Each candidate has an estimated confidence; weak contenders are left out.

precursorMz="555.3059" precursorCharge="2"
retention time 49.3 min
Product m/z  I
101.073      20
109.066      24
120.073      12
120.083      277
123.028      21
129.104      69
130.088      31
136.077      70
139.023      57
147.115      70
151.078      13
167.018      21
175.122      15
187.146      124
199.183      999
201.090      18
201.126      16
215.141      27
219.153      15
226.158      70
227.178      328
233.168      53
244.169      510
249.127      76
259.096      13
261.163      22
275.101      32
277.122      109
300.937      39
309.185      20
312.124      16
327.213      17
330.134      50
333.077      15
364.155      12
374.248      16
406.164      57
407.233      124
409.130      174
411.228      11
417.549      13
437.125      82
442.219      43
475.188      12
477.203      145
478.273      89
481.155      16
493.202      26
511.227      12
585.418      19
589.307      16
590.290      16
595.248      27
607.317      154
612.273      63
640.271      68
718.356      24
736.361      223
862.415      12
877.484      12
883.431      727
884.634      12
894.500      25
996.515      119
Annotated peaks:
y1: 147.115
y2: 244.169
y3: 407.233
y4: 478.273
y5: 607.317
y6: 736.361
y7: 883.431
y7(2+): 442.219
y8: 996.515
b2: 227.178
b3: 374.248
y1-H2O: 129.104
y1-NH3: 130.088
y2-H2O: 226.158
y5-H2O: 589.307
y5-NH3: 590.290
y6-H2O: 718.356
a2: 199.183
int. EA: 201.090
int. LF-CO: 233.168
int. FE-CO: 249.127
int. EE: 259.096
int. LF: 261.163
int. FE: 277.122
int. EEA-H2O: 312.124
int. EEA: 330.134
int. EAY: 364.155
int. FEE: 406.164
int. FEEA: 477.203
int. EEAY: 493.202
imm. F: 120.083
imm. Y: 136.077
Best match: LLFEEAYPK
ID confidence: 99%
PTMs: none
Formula: C54H80N10O15
Precursor mass error: +15.1 ppm
Bond coverage: 8 of 8
Residues the ladder does not order: none

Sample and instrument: Protein cleavage by trypsin. Instrument: Q Exactive HF-X (fragmentation by HCD).